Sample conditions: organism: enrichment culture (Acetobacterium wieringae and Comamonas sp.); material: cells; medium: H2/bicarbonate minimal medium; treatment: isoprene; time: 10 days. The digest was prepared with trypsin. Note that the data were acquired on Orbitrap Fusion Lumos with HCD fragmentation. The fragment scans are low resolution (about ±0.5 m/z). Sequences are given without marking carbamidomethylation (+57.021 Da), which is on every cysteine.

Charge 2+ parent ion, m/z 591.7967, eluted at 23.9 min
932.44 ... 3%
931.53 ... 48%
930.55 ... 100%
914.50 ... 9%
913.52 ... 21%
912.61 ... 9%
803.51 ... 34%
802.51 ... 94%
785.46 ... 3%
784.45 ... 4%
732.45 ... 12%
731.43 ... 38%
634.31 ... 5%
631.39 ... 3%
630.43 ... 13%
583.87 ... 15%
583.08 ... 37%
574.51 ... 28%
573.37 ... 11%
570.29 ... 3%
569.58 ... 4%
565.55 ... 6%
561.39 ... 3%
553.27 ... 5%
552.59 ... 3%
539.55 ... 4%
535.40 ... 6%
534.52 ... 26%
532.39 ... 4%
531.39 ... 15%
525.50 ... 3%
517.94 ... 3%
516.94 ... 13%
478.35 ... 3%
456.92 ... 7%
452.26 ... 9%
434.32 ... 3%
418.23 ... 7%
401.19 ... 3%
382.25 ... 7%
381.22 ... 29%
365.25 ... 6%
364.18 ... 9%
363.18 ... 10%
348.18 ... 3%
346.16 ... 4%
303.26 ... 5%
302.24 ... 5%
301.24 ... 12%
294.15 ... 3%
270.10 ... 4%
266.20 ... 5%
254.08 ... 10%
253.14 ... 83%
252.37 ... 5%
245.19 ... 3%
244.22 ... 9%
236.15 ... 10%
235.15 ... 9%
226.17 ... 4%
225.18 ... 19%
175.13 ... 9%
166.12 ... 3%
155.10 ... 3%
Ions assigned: 175.13 = y1; 418.23 = y3; 531.39 = y4; 630.43 = y5; 731.43 = y6; 802.51 = y7; 930.55 = y8; 534.52 = y9^2+; 253.14 = b2; 381.22 = b3; 452.26 = b4; 553.27 = b5; 401.19 = y3-NH3; 784.45 = y7-H2O; 912.61 = y8-H2O; 913.52 = y8-NH3; 235.15 = b2-H2O; 236.15 = b2-NH3; 363.18 = b3-H2O; 434.32 = b4-H2O; 634.31 = b6-H2O; 225.18 = a2; 583.08 = prec-H2O^2+; 382.25 = b3 M+1; 532.39 = y4 M+1; 631.39 = y5 M+1; 732.45 = y6 M+1; 803.51 = y7 M+1; 914.50 = y8-NH3 M+1; 931.53 = y8 M+1
Likeliest peptide: DHQATVLNER
Confidence: firm
Molecular formula: C48H79N17O18
Theoretical neutral mass: 1181.5789 Da
Matched intensity: 76%
Backbone bonds with an ion: 8 of 9